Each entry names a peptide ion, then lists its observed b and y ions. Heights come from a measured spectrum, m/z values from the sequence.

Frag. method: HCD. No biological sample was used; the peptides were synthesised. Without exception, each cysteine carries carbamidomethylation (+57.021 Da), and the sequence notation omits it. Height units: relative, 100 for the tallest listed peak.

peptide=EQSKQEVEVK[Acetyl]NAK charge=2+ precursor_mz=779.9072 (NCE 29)
147.1128|16 [y1]
218.1499|20 [y2]
258.1085|28 [b2]
332.1928|43 [y3]
345.1405|4 [b3]
473.2354|6 [b4]
502.2984|48 [y4]
607.8406|36 [y10++]
614.3144|6 [b10++]
651.3566|77 [y11++]
671.3359|6 [b11++]
706.8544|17 [b12++]
715.3859|25 [y12++]
829.4778|45 [y7]
958.5204|86 [y8]
1057.5160|7 [b9]
1086.5790|100 [y9]
1214.6740|21 [y10]
1227.6216|14 [b10]
1301.7059|46 [y11]

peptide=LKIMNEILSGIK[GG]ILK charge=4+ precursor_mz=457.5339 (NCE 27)
147.1128|41 [y1]
242.1863|12 [b2]
260.1969|33 [y2]
300.6805|7 [b5++]
308.2130|6 [y4++]
364.7551|6 [y5++]
365.2018|23 [b6++]
373.2809|28 [y3]
393.2658|14 [y6++]
436.7818|46 [y7++]
486.3109|8 [b4]
493.3239|72 [y8++]
549.8659|12 [y9++]
600.3538|6 [b5]
615.4188|72 [y4]
728.5029|14 [y5]
729.3964|100 [b6]
785.5244|55 [y6]
842.4804|23 [b7]
872.5564|90 [y7]
985.6404|16 [y8]
1099.6180|5 [b10]

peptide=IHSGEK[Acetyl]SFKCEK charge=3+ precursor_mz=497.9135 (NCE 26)
147.1128|3 [y1]
251.1503|25 [b2]
338.1823|2 [b3]
436.1860|3 [y3]
484.7471|6 [y7++]
524.2463|1 [b5]
549.2684|2 [y8++]
564.2810|3 [y4]
577.7792|8 [y9++]
621.2952|100 [y10++]
673.3139|2 [b11++]
689.8246|13 [y11++]
711.3494|2 [y5]
798.3815|4 [y6]
968.4870|1 [y7]

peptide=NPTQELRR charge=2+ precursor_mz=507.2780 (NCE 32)
175.1190|99 [y1]
212.1030|31 [b2]
313.1506|10 [b3]
331.2201|5 [y2]
351.2063|6 [y5++]
401.7301|38 [y6++]
444.3041|22 [y3]
450.2565|100 [y7++]
570.2518|10 [b5]
573.3467|12 [y4]
683.3359|2 [b6]
701.4053|18 [y5]
802.4530|15 [y6]
839.4370|45 [b7]

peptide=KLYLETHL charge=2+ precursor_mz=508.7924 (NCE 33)
132.1019|4 [y1]
242.1863|19 [b2]
269.1608|100 [y2]
370.2085|57 [y3]
405.2496|9 [b3]
443.2451|11 [b7++]
499.2511|30 [y4]
518.3337|4 [b4]
612.3351|34 [y5]
647.3763|6 [b5]
748.4240|17 [b6]
775.3985|89 [y6]
885.4828|4 [b7]
888.4825|40 [y7]

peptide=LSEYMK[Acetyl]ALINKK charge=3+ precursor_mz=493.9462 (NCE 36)
147.1128|25 [y1]
201.1234|17 [b2]
275.2078|19 [y2]
389.2507|58 [y3]
428.7844|22 [y7++]
494.3046|34 [y8++]
502.3347|59 [y4]
575.8363|27 [y9++]
615.4188|49 [y5]
640.3575|6 [y10++]
683.8736|16 [y11++]
686.4559|100 [y6]
856.5615|70 [y7]
987.6019|43 [y8]
1150.6653|17 [y9]

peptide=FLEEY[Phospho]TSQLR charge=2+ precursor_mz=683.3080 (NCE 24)
175.1190|23 [y1]
261.1598|94 [b2]
288.2030|22 [y2]
390.2024|41 [b3]
416.2616|10 [y3]
488.7104|4 [y7++]
503.2936|25 [y4]
519.2449|24 [b4]
553.2317|77 [y8++]
604.3413|40 [y5]
609.7737|53 [y9++]
762.2746|17 [b5]
847.3710|61 [y6]
976.4136|91 [y7]
1078.4128|5 [b8]
1105.4562|100 [y8]
1218.5402|10 [y9]

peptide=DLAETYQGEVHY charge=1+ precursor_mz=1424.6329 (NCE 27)
229.1183|2 [b2]
300.1554|4 [b3]
319.1401|67 [y2]
418.2085|37 [y3]
429.1980|9 [b4]
530.2457|18 [b5]
547.2511|16 [y4]
604.2725|80 [y5]
693.3090|20 [b6]
732.3311|28 [y6]
821.3676|21 [b7]
878.3890|22 [b8]
895.3945|31 [y7]
996.4421|35 [y8]
1007.4316|56 [b9]
1106.5000|44 [b10]
1125.4847|16 [y9]
1196.5219|14 [y10]
1243.5590|100 [b11]
1309.6060|25 [y11]

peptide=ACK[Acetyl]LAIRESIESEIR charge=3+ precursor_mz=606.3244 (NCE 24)
175.1190|2 [y1]
232.0750|14 [b2]
288.2030|8 [y2]
402.1806|16 [b3]
428.2471|3 [b7++]
492.7684|5 [b8++]
504.2776|7 [y4]
515.2646|5 [b4]
536.2844|9 [b9++]
559.7936|13 [y9++]
586.3018|5 [b5]
592.8264|2 [b10++]
616.3357|16 [y10++]
633.3203|16 [y5]
651.8542|42 [y11++]
657.3477|3 [b11++]
699.3858|4 [b6]
700.8638|1 [b12++]
708.3963|65 [y12++]
746.4043|7 [y6]
765.3851|1 [b13++]
793.4490|100 [y13++]
833.4363|4 [y7]
873.4644|6 [y14++]
962.4789|2 [y8]
1071.5615|3 [b9]